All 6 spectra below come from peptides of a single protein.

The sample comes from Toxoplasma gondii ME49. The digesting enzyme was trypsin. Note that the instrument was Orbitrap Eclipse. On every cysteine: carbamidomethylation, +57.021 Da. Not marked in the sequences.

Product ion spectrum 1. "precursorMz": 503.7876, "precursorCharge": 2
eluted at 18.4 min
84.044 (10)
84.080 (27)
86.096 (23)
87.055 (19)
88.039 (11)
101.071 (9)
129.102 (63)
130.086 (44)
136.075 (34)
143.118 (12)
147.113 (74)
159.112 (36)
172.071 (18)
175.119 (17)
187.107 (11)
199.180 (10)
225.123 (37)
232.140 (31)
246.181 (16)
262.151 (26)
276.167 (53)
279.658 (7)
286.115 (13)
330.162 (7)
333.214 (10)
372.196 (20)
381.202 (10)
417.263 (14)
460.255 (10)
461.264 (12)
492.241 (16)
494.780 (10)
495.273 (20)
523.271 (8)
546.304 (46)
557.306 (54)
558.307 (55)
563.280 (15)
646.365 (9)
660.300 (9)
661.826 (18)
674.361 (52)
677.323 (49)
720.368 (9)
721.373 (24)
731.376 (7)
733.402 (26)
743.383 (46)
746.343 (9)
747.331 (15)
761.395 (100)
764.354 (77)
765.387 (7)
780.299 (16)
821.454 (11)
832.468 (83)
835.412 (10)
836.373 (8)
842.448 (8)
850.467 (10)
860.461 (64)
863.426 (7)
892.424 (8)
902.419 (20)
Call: RLFEQSVK (confidence 99%)
Identified fragments:
84.044 (10) [immonium E-H2O]
84.080 (27) [immonium K-NH3]
86.096 (23) [immonium L/I]
87.055 (19) [n/a]
88.039 (11) [n/a]
101.071 (9) [immonium Q]
129.102 (63) [y(1)-H2O]
130.086 (44) [y(1)-NH3]
136.075 (34) [n/a]
143.118 (12) [n/a]
147.113 (74) [y(1)]
159.112 (36) [internal SV-CO]
172.071 (18) [n/a]
175.119 (17) [n/a]
187.107 (11) [internal SV]
199.180 (10) [n/a]
225.123 (37) [n/a]
232.140 (31) [n/a]
246.181 (16) [y(2)]
262.151 (26) [n/a]
276.167 (53) [n/a]
279.658 (7) [n/a]
286.115 (13) [n/a]
330.162 (7) [n/a]
333.214 (10) [y(3)]
372.196 (20) [b(6)-H2O^2+]
381.202 (10) [b(6)^2+]
417.263 (14) [b(3)]
460.255 (10) [n/a]
461.264 (12) [n/a]
492.241 (16) [n/a]
494.780 (10) [parent-H2O^2+]
495.273 (20) [parent-NH3^2+]
523.271 (8) [n/a]
546.304 (46) [b(4)]
557.306 (54) [n/a]
558.307 (55) [n/a]
563.280 (15) [n/a]
646.365 (9) [a(5)]
660.300 (9) [n/a]
661.826 (18) [n/a]
674.361 (52) [b(5)]
677.323 (49) [n/a]
720.368 (9) [n/a]
721.373 (24) [n/a]
731.376 (7) [n/a]
733.402 (26) [a(6)]
743.383 (46) [b(6)-H2O]
746.343 (9) [n/a]
747.331 (15) [n/a]
761.395 (100) [b(6)]
764.354 (77) [n/a]
765.387 (7) [n/a]
780.299 (16) [n/a]
821.454 (11) [n/a]
832.468 (83) [y(7)-H2O]
835.412 (10) [n/a]
836.373 (8) [n/a]
842.448 (8) [b(7)-H2O]
850.467 (10) [y(7)]
860.461 (64) [b(7)]
863.426 (7) [n/a]
892.424 (8) [n/a]
902.419 (20) [n/a]
Probably co-isolated: NGNYPIDGR, 2+, precursor 503.24. Ions: b(2) 172.071, y(1) 175.119, y(2) 232.140, b(3) 286.115, y(4) 460.255, y(5) 557.306, y(6) 720.368

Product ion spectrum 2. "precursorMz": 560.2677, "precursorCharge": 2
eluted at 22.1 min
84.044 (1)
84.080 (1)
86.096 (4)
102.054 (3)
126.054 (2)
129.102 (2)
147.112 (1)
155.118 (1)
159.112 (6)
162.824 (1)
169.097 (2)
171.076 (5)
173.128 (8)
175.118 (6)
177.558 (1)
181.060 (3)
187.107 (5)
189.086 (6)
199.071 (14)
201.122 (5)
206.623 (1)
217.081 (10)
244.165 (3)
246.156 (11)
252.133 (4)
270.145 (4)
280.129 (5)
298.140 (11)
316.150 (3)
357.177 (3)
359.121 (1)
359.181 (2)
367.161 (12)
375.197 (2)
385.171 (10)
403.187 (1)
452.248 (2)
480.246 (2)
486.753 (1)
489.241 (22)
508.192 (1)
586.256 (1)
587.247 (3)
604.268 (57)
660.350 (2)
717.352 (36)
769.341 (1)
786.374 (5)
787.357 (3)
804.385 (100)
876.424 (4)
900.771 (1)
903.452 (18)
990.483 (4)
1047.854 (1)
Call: ESVSLDNEAR (confidence 99%)
Identified fragments:
84.044 (1) [immonium E-H2O]
84.080 (1) [n/a]
86.096 (4) [immonium L/I]
102.054 (3) [a(1)]
126.054 (2) [n/a]
129.102 (2) [n/a]
147.112 (1) [n/a]
155.118 (1) [n/a]
159.112 (6) [internal SV-CO]
162.824 (1) [n/a]
169.097 (2) [internal SV-H2O]
171.076 (5) [n/a]
173.128 (8) [internal SL-CO]
175.118 (6) [y(1)]
177.558 (1) [n/a]
181.060 (3) [n/a]
187.107 (5) [internal SV]
189.086 (6) [a(2)]
199.071 (14) [b(2)-H2O]
201.122 (5) [internal SL]
206.623 (1) [n/a]
217.081 (10) [b(2)]
244.165 (3) [n/a]
246.156 (11) [y(2)]
252.133 (4) [n/a]
270.145 (4) [n/a]
280.129 (5) [n/a]
298.140 (11) [b(3)-H2O]
316.150 (3) [b(3)]
357.177 (3) [n/a]
359.121 (1) [internal DNE]
359.181 (2) [y(6)^2+]
367.161 (12) [n/a]
375.197 (2) [y(3)]
385.171 (10) [b(4)-H2O]
403.187 (1) [n/a]
452.248 (2) [n/a]
480.246 (2) [n/a]
486.753 (1) [n/a]
489.241 (22) [y(4)]
508.192 (1) [n/a]
586.256 (1) [y(5)-H2O]
587.247 (3) [y(5)-NH3]
604.268 (57) [y(5)]
660.350 (2) [n/a]
717.352 (36) [y(6)]
769.341 (1) [n/a]
786.374 (5) [y(7)-H2O]
787.357 (3) [y(7)-NH3]
804.385 (100) [y(7)]
876.424 (4) [n/a]
900.771 (1) [n/a]
903.452 (18) [y(8)]
990.483 (4) [y(9)]
1047.854 (1) [n/a]

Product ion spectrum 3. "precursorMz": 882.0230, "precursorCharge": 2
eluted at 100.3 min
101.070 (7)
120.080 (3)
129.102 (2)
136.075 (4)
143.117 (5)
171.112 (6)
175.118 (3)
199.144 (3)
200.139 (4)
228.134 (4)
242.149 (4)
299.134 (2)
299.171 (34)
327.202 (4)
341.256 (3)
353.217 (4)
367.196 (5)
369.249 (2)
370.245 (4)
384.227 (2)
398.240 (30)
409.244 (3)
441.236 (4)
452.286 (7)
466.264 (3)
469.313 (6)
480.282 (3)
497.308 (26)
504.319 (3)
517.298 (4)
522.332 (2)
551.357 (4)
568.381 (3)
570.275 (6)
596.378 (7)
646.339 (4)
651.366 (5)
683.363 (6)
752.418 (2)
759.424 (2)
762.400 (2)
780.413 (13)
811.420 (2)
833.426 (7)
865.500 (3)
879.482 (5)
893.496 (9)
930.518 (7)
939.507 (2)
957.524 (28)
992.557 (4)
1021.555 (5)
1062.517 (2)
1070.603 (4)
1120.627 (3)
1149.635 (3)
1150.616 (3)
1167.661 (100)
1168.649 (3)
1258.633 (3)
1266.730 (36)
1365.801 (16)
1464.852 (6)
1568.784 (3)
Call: GLQVVVPLPTLEEIQK (confidence 99%)
Identified fragments:
101.070 (7) [immonium Q]
120.080 (3) [n/a]
129.102 (2) [y(1)-H2O]
136.075 (4) [n/a]
143.117 (5) [a(2)]
171.112 (6) [b(2)]
175.118 (3) [n/a]
199.144 (3) [internal VV]
200.139 (4) [internal QV-CO]
228.134 (4) [internal QV]
242.149 (4) [internal LQ]
299.134 (2) [n/a]
299.171 (34) [b(3)]
327.202 (4) [internal QVV]
341.256 (3) [n/a]
353.217 (4) [n/a]
367.196 (5) [n/a]
369.249 (2) [n/a]
370.245 (4) [y(3)-H2O]
384.227 (2) [n/a]
398.240 (30) [b(4)]
409.244 (3) [internal PLPT]
441.236 (4) [internal PTLE]
452.286 (7) [n/a]
466.264 (3) [n/a]
469.313 (6) [a(5)]
480.282 (3) [b(5)-NH3]
497.308 (26) [b(5)]
504.319 (3) [n/a]
517.298 (4) [y(4)]
522.332 (2) [internal PLPTL]
551.357 (4) [n/a]
568.381 (3) [a(6)]
570.275 (6) [internal PTLEE]
596.378 (7) [b(6)]
646.339 (4) [y(5)]
651.366 (5) [internal PLPTLE]
683.363 (6) [internal PTLEEI]
752.418 (2) [n/a]
759.424 (2) [y(6)]
762.400 (2) [n/a]
780.413 (13) [n/a]
811.420 (2) [n/a]
833.426 (7) [n/a]
865.500 (3) [n/a]
879.482 (5) [n/a]
893.496 (9) [n/a]
930.518 (7) [n/a]
939.507 (2) [y(8)-H2O]
957.524 (28) [y(8)]
992.557 (4) [n/a]
1021.555 (5) [n/a]
1062.517 (2) [n/a]
1070.603 (4) [y(9)]
1120.627 (3) [n/a]
1149.635 (3) [n/a]
1150.616 (3) [n/a]
1167.661 (100) [y(10)]
1168.649 (3) [n/a]
1258.633 (3) [n/a]
1266.730 (36) [y(11)]
1365.801 (16) [y(12)]
1464.852 (6) [n/a]
1568.784 (3) [n/a]

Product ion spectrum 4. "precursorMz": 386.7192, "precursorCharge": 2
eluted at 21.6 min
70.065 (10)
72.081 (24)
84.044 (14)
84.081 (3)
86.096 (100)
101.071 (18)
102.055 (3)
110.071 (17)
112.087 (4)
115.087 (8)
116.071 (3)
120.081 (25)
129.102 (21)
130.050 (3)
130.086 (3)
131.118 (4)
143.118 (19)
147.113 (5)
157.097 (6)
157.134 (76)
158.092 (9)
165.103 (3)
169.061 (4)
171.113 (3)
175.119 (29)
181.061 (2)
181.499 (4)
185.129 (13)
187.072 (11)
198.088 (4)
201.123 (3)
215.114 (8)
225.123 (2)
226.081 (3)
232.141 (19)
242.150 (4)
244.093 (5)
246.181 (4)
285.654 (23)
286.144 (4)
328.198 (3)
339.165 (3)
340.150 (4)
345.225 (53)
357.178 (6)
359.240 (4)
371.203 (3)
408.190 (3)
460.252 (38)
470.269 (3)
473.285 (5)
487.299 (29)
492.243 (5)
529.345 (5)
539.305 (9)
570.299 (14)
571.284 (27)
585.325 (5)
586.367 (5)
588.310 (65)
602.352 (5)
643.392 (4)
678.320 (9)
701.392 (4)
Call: ALQDLGR (confidence 99%)
Identified fragments:
70.065 (10) [n/a]
72.081 (24) [n/a]
84.044 (14) [immonium Q-NH3]
84.081 (3) [n/a]
86.096 (100) [immonium L/I]
101.071 (18) [immonium Q]
102.055 (3) [n/a]
110.071 (17) [n/a]
112.087 (4) [immonium R-NH3]
115.087 (8) [n/a]
116.071 (3) [n/a]
120.081 (25) [n/a]
129.102 (21) [n/a]
130.050 (3) [n/a]
130.086 (3) [n/a]
131.118 (4) [n/a]
143.118 (19) [internal LG-CO]
147.113 (5) [n/a]
157.097 (6) [n/a]
157.134 (76) [a(2)]
158.092 (9) [y(1)-NH3]
165.103 (3) [n/a]
169.061 (4) [n/a]
171.113 (3) [internal LG]
175.119 (29) [y(1)]
181.061 (2) [n/a]
181.499 (4) [n/a]
185.129 (13) [b(2)]
187.072 (11) [n/a]
198.088 (4) [n/a]
201.123 (3) [n/a]
215.114 (8) [y(2)-NH3]
225.123 (2) [n/a]
226.081 (3) [n/a]
232.141 (19) [y(2)]
242.150 (4) [internal LQ]
244.093 (5) [internal QD]
246.181 (4) [n/a]
285.654 (23) [y(5)-H2O^2+]
286.144 (4) [y(5)-NH3^2+]
328.198 (3) [y(3)-NH3]
339.165 (3) [n/a]
340.150 (4) [n/a]
345.225 (53) [y(3)]
357.178 (6) [internal LQD]
359.240 (4) [n/a]
371.203 (3) [n/a]
408.190 (3) [n/a]
460.252 (38) [y(4)]
470.269 (3) [n/a]
473.285 (5) [n/a]
487.299 (29) [n/a]
492.243 (5) [n/a]
529.345 (5) [n/a]
539.305 (9) [n/a]
570.299 (14) [y(5)-H2O]
571.284 (27) [y(5)-NH3]
585.325 (5) [n/a]
586.367 (5) [n/a]
588.310 (65) [y(5)]
602.352 (5) [n/a]
643.392 (4) [n/a]
678.320 (9) [n/a]
701.392 (4) [y(6)]

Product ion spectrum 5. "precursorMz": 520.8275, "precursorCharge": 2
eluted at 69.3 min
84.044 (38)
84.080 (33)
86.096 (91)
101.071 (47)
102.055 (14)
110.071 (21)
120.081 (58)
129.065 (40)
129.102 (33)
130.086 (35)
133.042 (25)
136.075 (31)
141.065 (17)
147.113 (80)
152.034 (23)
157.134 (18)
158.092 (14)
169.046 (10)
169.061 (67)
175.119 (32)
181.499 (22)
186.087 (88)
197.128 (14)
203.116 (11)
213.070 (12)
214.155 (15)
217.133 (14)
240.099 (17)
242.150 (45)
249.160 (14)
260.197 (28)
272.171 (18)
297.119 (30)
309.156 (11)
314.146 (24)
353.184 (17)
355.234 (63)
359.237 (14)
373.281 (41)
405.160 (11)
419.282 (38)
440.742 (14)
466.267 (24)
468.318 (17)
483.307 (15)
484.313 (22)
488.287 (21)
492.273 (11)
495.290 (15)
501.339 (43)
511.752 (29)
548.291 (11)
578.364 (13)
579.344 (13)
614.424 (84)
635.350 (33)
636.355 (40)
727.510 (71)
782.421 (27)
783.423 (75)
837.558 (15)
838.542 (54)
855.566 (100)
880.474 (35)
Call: GQQLLQLIK (confidence 99%)
Identified fragments:
84.044 (38) [immonium Q-NH3]
84.080 (33) [immonium K-NH3]
86.096 (91) [immonium L/I]
101.071 (47) [immonium Q]
102.055 (14) [n/a]
110.071 (21) [n/a]
120.081 (58) [n/a]
129.065 (40) [n/a]
129.102 (33) [y(1)-H2O]
130.086 (35) [y(1)-NH3]
133.042 (25) [n/a]
136.075 (31) [n/a]
141.065 (17) [n/a]
147.113 (80) [y(1)]
152.034 (23) [n/a]
157.134 (18) [n/a]
158.092 (14) [a(2)]
169.046 (10) [n/a]
169.061 (67) [b(2)-NH3]
175.119 (32) [n/a]
181.499 (22) [n/a]
186.087 (88) [b(2)]
197.128 (14) [n/a]
203.116 (11) [n/a]
213.070 (12) [n/a]
214.155 (15) [internal QL-CO]
217.133 (14) [n/a]
240.099 (17) [n/a]
242.150 (45) [internal QL]
249.160 (14) [n/a]
260.197 (28) [y(2)]
272.171 (18) [n/a]
297.119 (30) [b(3)-NH3]
309.156 (11) [n/a]
314.146 (24) [b(3)]
353.184 (17) [n/a]
355.234 (63) [internal QLL]
359.237 (14) [n/a]
373.281 (41) [y(3)]
405.160 (11) [n/a]
419.282 (38) [n/a]
440.742 (14) [n/a]
466.267 (24) [n/a]
468.318 (17) [internal LLQL]
483.307 (15) [n/a]
484.313 (22) [y(4)-NH3]
488.287 (21) [n/a]
492.273 (11) [n/a]
495.290 (15) [n/a]
501.339 (43) [y(4)]
511.752 (29) [n/a]
548.291 (11) [n/a]
578.364 (13) [n/a]
579.344 (13) [n/a]
614.424 (84) [y(5)]
635.350 (33) [n/a]
636.355 (40) [n/a]
727.510 (71) [y(6)]
782.421 (27) [n/a]
783.423 (75) [n/a]
837.558 (15) [n/a]
838.542 (54) [y(7)-NH3]
855.566 (100) [y(7)]
880.474 (35) [n/a]
Probably co-isolated: CPFFEALR, 2+, precursor 520.26. Ions: y(1) 175.119, b(3) 405.160, y(4) 488.287, y(5) 635.350, y(6) 782.421

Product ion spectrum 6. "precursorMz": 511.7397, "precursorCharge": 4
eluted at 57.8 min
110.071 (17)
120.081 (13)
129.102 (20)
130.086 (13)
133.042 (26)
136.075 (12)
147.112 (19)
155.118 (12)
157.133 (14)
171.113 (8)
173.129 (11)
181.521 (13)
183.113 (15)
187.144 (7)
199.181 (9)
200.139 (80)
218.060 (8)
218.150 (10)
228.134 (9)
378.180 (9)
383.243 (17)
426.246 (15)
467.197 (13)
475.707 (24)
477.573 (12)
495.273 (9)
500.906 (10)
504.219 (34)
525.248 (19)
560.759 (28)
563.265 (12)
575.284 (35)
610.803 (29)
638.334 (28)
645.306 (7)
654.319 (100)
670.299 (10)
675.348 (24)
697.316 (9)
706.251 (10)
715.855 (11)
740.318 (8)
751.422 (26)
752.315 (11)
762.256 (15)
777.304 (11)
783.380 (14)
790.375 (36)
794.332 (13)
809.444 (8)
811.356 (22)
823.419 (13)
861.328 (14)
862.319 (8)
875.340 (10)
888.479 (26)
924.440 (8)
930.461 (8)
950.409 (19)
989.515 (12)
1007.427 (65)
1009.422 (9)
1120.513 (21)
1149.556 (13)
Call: NGAHSICAILGCDYEHVK (confidence 99%)
Identified fragments:
110.071 (17) [immonium H]
120.081 (13) [n/a]
129.102 (20) [y(1)-H2O]
130.086 (13) [y(1)-NH3]
133.042 (26) [immonium C(cam)]
136.075 (12) [immonium Y]
147.112 (19) [y(1)]
155.118 (12) [n/a]
157.133 (14) [n/a]
171.113 (8) [n/a]
173.129 (11) [n/a]
181.521 (13) [n/a]
183.113 (15) [n/a]
187.144 (7) [n/a]
199.181 (9) [n/a]
200.139 (80) [n/a]
218.060 (8) [n/a]
218.150 (10) [n/a]
228.134 (9) [n/a]
378.180 (9) [n/a]
383.243 (17) [y(3)]
426.246 (15) [n/a]
467.197 (13) [b(5)]
475.707 (24) [y(7)^2+]
477.573 (12) [n/a]
495.273 (9) [n/a]
500.906 (10) [n/a]
504.219 (34) [y(8)^2+]
525.248 (19) [n/a]
560.759 (28) [y(9)^2+]
563.265 (12) [b(6)-NH3]
575.284 (35) [n/a]
610.803 (29) [n/a]
638.334 (28) [n/a]
645.306 (7) [n/a]
654.319 (100) [n/a]
670.299 (10) [n/a]
675.348 (24) [y(5)]
697.316 (9) [n/a]
706.251 (10) [n/a]
715.855 (11) [n/a]
740.318 (8) [b(7)]
751.422 (26) [n/a]
752.315 (11) [n/a]
762.256 (15) [n/a]
777.304 (11) [n/a]
783.380 (14) [n/a]
790.375 (36) [y(6)]
794.332 (13) [b(8)-NH3]
809.444 (8) [n/a]
811.356 (22) [b(8)]
823.419 (13) [n/a]
861.328 (14) [n/a]
862.319 (8) [n/a]
875.340 (10) [n/a]
888.479 (26) [n/a]
924.440 (8) [b(9)]
930.461 (8) [n/a]
950.409 (19) [y(7)]
989.515 (12) [n/a]
1007.427 (65) [y(8)]
1009.422 (9) [n/a]
1120.513 (21) [y(9)]
1149.556 (13) [n/a]

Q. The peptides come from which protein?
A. Transmembrane protein (TGME49_269690, S8F4H5).

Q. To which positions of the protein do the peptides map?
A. NGAHSICAILGCDYEHVK (57-74), GLQVVVPLPTLEEIQK (174-189), RLFEQSVK (255-262), ALQDLGR (514-520), GQQLLQLIK (561-569), ESVSLDNEAR (727-736).

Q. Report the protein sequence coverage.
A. Coverage by residue: 68 of 865 (8%).